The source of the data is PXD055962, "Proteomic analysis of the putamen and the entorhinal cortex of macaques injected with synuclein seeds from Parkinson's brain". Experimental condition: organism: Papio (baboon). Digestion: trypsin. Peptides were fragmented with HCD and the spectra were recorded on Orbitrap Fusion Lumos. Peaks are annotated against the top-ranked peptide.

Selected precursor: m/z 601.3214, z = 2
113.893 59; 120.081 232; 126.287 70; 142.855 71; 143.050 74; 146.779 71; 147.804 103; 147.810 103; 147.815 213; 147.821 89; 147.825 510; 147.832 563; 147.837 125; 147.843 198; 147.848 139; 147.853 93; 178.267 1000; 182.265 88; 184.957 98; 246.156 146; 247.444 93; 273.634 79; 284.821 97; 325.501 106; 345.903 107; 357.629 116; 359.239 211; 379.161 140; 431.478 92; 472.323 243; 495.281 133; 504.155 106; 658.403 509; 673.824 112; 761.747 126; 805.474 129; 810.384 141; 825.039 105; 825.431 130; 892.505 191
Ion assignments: 120.081 (imm F) | 246.156 (y2) | 359.239 (y3) | 379.161 (b4-18) | 472.323 (y4) | 495.281 (y8(2+)) | 658.403 (y5) | 805.474 (y6) | 892.505 (y7)
Likeliest peptide: [-17.0265]-QTPSFWILAR - 99%
Molecular formula: C58H84N14O14
Calculated monoisotopic mass: 1200.6291 Da
Bond coverage: 7 of 9
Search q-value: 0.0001
Measured neutral mass: 1200.628 Da
Residues the ladder does not order: Q1-T2, A9-R10